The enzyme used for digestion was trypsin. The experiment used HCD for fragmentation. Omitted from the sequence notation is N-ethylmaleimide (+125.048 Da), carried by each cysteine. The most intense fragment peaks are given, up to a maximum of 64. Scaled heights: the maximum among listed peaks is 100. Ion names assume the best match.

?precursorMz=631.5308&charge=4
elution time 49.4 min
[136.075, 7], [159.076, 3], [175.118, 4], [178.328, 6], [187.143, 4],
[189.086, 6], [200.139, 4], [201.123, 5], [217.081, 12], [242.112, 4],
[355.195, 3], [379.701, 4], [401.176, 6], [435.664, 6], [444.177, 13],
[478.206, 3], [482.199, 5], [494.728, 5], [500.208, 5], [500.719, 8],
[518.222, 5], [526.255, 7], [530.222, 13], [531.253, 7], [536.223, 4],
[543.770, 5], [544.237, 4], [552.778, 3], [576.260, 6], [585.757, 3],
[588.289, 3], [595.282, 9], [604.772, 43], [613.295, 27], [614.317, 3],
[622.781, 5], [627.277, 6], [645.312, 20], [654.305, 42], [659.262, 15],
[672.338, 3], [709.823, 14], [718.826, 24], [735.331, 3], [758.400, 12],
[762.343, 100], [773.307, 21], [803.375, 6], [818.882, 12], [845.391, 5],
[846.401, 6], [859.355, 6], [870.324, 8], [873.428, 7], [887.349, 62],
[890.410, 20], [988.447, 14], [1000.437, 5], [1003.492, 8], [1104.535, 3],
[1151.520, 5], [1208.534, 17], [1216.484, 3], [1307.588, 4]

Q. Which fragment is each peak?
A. y(4) at 588.289 | y(5) at 645.312 | y(6) at 758.400 | y(6)++ at 379.701 | y(7) at 873.428 | y(8) at 988.447 | y(8)++ at 494.728 | y(9) at 1151.520 | y(9)++ at 576.260 | y(10) at 1208.534 | y(10)++ at 604.772 | y(11) at 1307.588 | y(11)++ at 654.305 | y(12)++ at 718.826 | y(13)++ at 762.343 | y(14)++ at 818.882 | b(3) at 401.176 | b(4) at 530.222 | b(5) at 659.262 | b(6) at 773.307 | b(7) at 887.349 | b(7)++ at 444.177 | b(8) at 1000.437 | b(8)++ at 500.719 | b(9)++ at 544.237 | y(12)-H2O++ at 709.823 | b(7)-NH3 at 870.324 | b(7)-NH3++ at 435.664 | a(7) at 859.355 | precursor-NH3++++ at 627.277 | internal SE-CO at 189.086 | internal LS at 201.123 | internal SE at 217.081 | immonium Y at 136.075

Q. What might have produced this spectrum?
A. REDEENNLSEVGYDDIGGCRK
Probability correct: 0.99

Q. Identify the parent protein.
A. RHTO0S01e14246g1_1 (RHTO0S_01e14246g, A0A061AEV6, Rhodotorula toruloides), residues 193 to 213 (shared; other genes: 2).